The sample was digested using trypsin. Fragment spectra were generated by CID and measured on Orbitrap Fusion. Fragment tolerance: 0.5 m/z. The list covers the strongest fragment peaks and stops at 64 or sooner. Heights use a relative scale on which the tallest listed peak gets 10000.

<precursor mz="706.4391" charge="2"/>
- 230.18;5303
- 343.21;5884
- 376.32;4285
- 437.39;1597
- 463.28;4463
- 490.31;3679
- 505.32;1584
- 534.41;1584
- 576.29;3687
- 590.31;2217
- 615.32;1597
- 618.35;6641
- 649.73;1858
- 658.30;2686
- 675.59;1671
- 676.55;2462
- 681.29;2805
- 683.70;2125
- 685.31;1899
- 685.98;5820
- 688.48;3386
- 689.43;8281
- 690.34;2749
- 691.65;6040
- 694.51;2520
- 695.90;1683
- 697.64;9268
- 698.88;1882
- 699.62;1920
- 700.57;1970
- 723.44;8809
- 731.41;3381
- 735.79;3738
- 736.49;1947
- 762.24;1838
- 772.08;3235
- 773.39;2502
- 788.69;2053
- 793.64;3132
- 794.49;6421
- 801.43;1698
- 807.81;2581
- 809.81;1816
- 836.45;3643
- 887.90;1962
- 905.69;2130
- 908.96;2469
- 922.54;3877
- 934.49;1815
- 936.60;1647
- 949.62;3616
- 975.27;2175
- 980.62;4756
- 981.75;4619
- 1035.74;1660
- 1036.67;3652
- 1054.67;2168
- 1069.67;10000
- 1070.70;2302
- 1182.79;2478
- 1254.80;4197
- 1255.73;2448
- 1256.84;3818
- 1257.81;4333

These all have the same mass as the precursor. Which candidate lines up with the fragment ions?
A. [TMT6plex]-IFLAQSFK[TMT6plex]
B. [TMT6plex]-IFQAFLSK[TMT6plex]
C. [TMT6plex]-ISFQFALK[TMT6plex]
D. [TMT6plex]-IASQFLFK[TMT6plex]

Candidate B, [TMT6plex]-IFQAFLSK[TMT6plex]. b and y ions with a match: 7 for A, 14 for B, 4 for C and 4 for D.

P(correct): 99%
Peaks accounted for:
343.21	b_1
376.32	y_1
463.28	y_2
490.31	b_2
576.29	y_3
590.31	a_3
618.35	b_3
689.43	b_4
690.34	b_4 13C
697.64	prec-H2O 2+
723.44	y_4
794.49	y_5
836.45	b_5
922.54	y_6
949.62	b_6
1036.67	b_7
1069.67	y_7
1070.70	y_7 13C